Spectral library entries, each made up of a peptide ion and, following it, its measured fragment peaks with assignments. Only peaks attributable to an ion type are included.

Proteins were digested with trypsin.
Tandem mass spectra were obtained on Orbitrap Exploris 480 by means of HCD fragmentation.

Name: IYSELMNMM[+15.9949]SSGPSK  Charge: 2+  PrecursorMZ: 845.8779
[
{129.10, 0.099} [y1-H2O]
{136.08, 0.939} [imm(Y)]
{147.11, 0.058} [y1]
{189.09, 0.054} [int(SE-CO)]
{217.08, 0.263} [int(SE)]
{223.11, 0.043} [int(YS-CO)]
{233.09, 0.075} [int(YS-H2O)]
{243.13, 0.050} [int(EL)]
{246.09, 0.040} [int(MN)]
{249.16, 1.000} [a2]
{251.10, 0.116} [int(YS)]
{277.15, 0.452} [b2]
{312.16, 0.030} [int(SEL-H2O)]
{314.17, 0.044} [y3-NH3]
{330.17, 0.272} [int(SEL)]
{331.20, 0.127} [y3]
{346.18, 0.104} [b3-H2O]
{359.17, 0.032} [int(LMN)]
{362.13, 0.162} [int(YSE-H2O)]
{364.19, 0.107} [b3]
{380.15, 0.172} [int(YSE)]
{388.22, 0.279} [y4]
{461.20, 0.046} [int(SELM)]
{465.23, 0.092} [a4]
{493.23, 0.203} [b4]
{544.27, 0.046} [y6-H2O]
{562.28, 0.343} [y6]
{588.30, 0.059} [b5-H2O]
{709.32, 0.206} [y7]
{776.36, 0.161} [y8-CH4SO]
{840.36, 0.238} [y8]
{890.41, 0.309} [y9-CH4SO]
{937.38, 0.036} [y9-NH3]
{954.41, 0.452} [y9]
{1021.44, 0.451} [y10-CH4SO]
{1067.43, 0.069} [y10-H2O]
{1068.41, 0.051} [y10-NH3]
{1085.44, 0.546} [y10]
{1134.53, 0.233} [y11-CH4SO]
{1198.53, 0.301} [y11]
{1327.57, 0.111} [y12]
{1350.60, 0.483} [y13-CH4SO]
{1397.57, 0.048} [y13-NH3]
{1414.60, 0.448} [y13]
]
P(correct): 0.99